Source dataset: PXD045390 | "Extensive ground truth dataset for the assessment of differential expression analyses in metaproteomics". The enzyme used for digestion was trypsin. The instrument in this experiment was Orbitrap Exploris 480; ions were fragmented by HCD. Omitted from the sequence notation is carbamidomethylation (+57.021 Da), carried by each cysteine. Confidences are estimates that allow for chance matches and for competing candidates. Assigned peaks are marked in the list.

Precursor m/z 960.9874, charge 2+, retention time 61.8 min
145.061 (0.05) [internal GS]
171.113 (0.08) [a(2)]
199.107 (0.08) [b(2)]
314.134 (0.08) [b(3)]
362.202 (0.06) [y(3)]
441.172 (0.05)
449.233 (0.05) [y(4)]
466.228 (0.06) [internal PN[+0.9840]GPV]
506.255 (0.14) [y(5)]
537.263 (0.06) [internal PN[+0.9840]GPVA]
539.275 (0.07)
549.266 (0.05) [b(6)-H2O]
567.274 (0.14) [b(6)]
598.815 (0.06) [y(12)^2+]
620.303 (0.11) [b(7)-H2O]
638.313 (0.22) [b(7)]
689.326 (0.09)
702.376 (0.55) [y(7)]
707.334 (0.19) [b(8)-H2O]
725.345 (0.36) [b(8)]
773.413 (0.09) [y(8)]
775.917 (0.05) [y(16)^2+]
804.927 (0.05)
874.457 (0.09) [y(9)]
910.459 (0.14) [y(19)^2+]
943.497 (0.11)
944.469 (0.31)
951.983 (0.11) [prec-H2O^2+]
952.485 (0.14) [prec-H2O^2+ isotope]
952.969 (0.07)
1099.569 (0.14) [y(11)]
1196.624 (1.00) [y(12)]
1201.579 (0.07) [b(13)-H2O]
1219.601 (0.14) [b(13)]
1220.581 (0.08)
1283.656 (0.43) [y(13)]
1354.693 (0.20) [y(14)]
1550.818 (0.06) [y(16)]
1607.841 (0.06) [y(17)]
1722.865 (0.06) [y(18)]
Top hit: TPN[+0.9840]GPVASPPQTAPVGSSQK
Match confidence: very high
PTMs: deamidation on N3
Molecular formula: C82H133N23O30
Precursor error: +0.7 ppm
Backbone bonds with an ion: 14 of 19
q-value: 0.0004
Measured neutral mass: 1919.960 Da